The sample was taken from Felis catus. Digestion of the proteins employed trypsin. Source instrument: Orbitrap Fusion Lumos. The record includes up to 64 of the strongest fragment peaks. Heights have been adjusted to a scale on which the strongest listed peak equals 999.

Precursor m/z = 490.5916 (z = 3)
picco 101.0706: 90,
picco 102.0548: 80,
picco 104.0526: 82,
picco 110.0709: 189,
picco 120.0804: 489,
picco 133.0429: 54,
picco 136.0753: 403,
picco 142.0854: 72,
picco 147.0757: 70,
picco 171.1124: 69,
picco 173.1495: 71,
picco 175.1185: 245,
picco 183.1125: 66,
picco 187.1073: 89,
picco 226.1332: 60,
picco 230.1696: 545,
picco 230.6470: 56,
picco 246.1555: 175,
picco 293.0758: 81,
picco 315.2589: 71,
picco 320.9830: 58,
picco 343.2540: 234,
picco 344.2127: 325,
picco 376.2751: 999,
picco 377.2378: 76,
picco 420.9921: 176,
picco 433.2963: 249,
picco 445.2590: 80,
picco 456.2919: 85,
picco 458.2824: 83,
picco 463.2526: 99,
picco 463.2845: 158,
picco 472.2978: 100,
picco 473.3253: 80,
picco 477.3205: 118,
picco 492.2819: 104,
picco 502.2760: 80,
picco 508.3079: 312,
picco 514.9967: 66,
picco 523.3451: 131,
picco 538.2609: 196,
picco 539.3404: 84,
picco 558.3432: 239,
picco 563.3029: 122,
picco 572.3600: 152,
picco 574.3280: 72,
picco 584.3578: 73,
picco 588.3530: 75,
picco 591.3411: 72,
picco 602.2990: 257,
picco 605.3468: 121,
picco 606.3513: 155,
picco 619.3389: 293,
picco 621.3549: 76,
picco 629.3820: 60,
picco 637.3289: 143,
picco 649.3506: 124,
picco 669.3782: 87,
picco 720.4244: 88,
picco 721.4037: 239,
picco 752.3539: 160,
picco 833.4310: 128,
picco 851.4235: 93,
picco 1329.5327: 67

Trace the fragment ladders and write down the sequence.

Neutral mass 1468.753 Da (precursor m/z 490.5916, 3+).

Reading from the C-terminal end, the y series starts at water plus a proton (19.018):
y1 175.1185: +156.1007 = R
y2 246.1555: +71.0370 = A
y4 538.2609: +292.1054 = possibly E + Y
y5 637.3289: +99.0680 = V
y6 752.3539: +115.0250 = D
y7 851.4235: +99.0696 = V
What is left from the last y ion to MH+: 618.34 = a stretch that the mass alone does not identify

Reading from the N-terminal end, the b series starts at a proton (1.007):
b1 344.2127: +343.2054 = N with the terminal +229.16
b3 619.3389: +275.1262 = possibly F + Q
b5 833.4310: +214.0921 = possibly D + V

These steps get as far as [TMT6plex]-N<gap 275.1262>VDV<gap 292.1054>AR, leaving the gaps open.

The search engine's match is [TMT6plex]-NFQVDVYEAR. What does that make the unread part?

275.1262 = FQ (calculated 275.127)
292.1054 = YE (calculated 292.106)
Calculated mass 1468.751 Da; observed 1468.753 Da.

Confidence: confident, 99%
Identified fragments:
101.0706,immonium Q
102.0548,immonium E
120.0804,immonium F
136.0753,immonium Y
175.1185,y1
230.1696,intact tag
246.1555,y2
344.2127,b1
463.2845,a2
538.2609,y4
591.3411,a3
619.3389,b3
637.3289,y5
752.3539,y6
833.4310,b5
851.4235,y7